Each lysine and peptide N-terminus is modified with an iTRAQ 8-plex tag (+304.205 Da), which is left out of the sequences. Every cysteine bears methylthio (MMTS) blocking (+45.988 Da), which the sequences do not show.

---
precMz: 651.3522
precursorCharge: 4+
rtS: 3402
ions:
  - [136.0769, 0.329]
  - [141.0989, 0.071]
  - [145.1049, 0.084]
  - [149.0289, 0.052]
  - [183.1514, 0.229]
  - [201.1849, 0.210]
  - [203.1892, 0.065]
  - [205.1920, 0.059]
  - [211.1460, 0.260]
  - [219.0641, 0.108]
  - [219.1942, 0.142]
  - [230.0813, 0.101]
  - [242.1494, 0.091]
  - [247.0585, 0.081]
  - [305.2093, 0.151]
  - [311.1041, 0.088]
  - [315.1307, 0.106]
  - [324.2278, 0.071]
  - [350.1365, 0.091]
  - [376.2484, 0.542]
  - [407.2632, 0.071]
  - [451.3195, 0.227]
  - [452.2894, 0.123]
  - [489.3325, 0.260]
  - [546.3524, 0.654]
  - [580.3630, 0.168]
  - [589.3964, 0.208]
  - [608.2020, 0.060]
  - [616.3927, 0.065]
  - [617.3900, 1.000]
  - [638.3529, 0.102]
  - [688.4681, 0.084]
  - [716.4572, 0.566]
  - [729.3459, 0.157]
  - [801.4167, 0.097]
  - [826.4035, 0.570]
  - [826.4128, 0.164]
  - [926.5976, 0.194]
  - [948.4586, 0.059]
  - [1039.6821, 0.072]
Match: AIGAVPLIQGEYM(+15.99)IPCEK (near certain, 99%)
Mods: oxidation on M13; Chemical formula: C102[13C]14H192N26[15N]2O32S3; Monoisotopic mass: 2601.3830 Da; Precursor error: -1.3 ppm; Matched intensity: 69%; Backbone bonds with an ion: 11 of 17; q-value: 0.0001; Protein: Cathepsin D (CTSD, P07339); Position in protein: 314-331; Organism: Homo sapiens; Measured neutral mass: 2601.380 Da; Residues whose order the peaks leave open: P6-L7, Q9-I14
Peak labels:
451.32	y1+
580.36	y2+
729.35	y3+
826.41	y4+
376.25	b1+
489.33	b2+
546.35	b3+
617.39	b4+
716.46	b5+
926.60	b7+
1039.68	b8+
589.40	a4+
688.47	a5+
242.15	int. IQ
247.06	int. PC
311.10	int. YM(+15.99)
315.13	int. QGE
324.23	int. PLI
350.14	int. GEY
638.35	int. PLIQGE
136.08	immonium Y
305.21	tag ion

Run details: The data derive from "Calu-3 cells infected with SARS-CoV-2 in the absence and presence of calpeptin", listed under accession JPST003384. The sample analysed here came from Homo sapiens. Recorded for this sample: strain: Calu-3; material: cells. Enzymatic digestion was performed using trypsin. Spectra from TripleTOF 5600.